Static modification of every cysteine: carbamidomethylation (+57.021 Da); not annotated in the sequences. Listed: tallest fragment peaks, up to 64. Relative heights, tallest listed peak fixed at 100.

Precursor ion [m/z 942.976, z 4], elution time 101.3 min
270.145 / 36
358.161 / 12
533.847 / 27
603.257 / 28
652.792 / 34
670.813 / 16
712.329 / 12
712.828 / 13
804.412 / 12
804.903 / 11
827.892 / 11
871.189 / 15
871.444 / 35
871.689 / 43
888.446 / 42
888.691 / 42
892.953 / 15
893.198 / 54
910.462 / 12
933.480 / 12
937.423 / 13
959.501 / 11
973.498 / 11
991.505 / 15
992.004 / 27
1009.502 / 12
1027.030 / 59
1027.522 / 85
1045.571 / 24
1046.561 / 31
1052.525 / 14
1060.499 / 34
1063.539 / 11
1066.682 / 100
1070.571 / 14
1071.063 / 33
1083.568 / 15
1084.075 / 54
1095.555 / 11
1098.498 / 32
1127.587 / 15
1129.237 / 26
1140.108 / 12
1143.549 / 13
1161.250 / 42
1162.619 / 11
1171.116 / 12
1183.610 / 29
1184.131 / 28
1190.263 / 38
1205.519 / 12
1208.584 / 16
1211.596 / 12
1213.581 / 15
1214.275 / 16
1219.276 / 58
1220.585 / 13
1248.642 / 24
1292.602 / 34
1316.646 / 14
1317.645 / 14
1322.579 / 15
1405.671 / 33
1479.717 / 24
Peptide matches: {"ISSPTETERCIESLIAVFQKYAGKDGYNYTLSK": "highly likely"}
Modifications: only the fixed ones; Molecular formula: C167H262N42O55S; Intensity explained: 39%; From protein: Protein S100-A11 (S100A11, P31949); Protein positions: 4-36; Stretches of unproven order: P4-E12, V17-Q19, A22-K24, D25-G26, Y27-K33
Peak assignments:
270.145 / 36 "b3-H2O"
358.161 / 12 "unassigned"
533.847 / 27 "unassigned"
603.257 / 28 "unassigned"
652.792 / 34 "unassigned"
670.813 / 16 "unassigned"
712.329 / 12 "unassigned"
712.828 / 13 "unassigned"
804.412 / 12 "y14^2+"
804.903 / 11 "unassigned"
827.892 / 11 "unassigned"
871.189 / 15 "y30^4+"
871.444 / 35 "y30^4+ isotope"
871.689 / 43 "y30^4+ 2nd isotope"
888.446 / 42 "y7"
888.691 / 42 "unassigned"
892.953 / 15 "y31^4+"
893.198 / 54 "y31^4+ isotope"
910.462 / 12 "unassigned"
933.480 / 12 "unassigned"
937.423 / 13 "unassigned"
959.501 / 11 "unassigned"
973.498 / 11 "unassigned"
991.505 / 15 "y17^2+"
992.004 / 27 "y17^2+ isotope"
1009.502 / 12 "unassigned"
1027.030 / 59 "y18^2+"
1027.522 / 85 "unassigned"
1045.571 / 24 "unassigned"
1046.561 / 31 "unassigned"
1052.525 / 14 "unassigned"
1060.499 / 34 "y9"
1063.539 / 11 "unassigned"
1066.682 / 100 "unassigned"
1070.571 / 14 "unassigned"
1071.063 / 33 "unassigned"
1083.568 / 15 "y19^2+"
1084.075 / 54 "unassigned"
1095.555 / 11 "unassigned"
1098.498 / 32 "unassigned"
1127.587 / 15 "unassigned"
1129.237 / 26 "unassigned"
1140.108 / 12 "y20^2+"
1143.549 / 13 "unassigned"
1161.250 / 42 "y30^3+"
1162.619 / 11 "unassigned"
1171.116 / 12 "unassigned"
1183.610 / 29 "y21^2+"
1184.131 / 28 "unassigned"
1190.263 / 38 "y31^3+"
1205.519 / 12 "unassigned"
1208.584 / 16 "unassigned"
1211.596 / 12 "unassigned"
1213.581 / 15 "unassigned"
1214.275 / 16 "unassigned"
1219.276 / 58 "y32^3+"
1220.585 / 13 "unassigned"
1248.642 / 24 "unassigned"
1292.602 / 34 "unassigned"
1316.646 / 14 "y12"
1317.645 / 14 "y12 isotope"
1322.579 / 15 "unassigned"
1405.671 / 33 "unassigned"
1479.717 / 24 "y13"

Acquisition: Organism of origin: Homo sapiens. Sample conditions: material: lung tissue; clinical group: lung adenocarcinoma tumor; method: nanoLC-MS/MS, Q Exactive Plus, data-dependent, label-free. Protease for the digest: trypsin. Method used for fragmentation: HCD.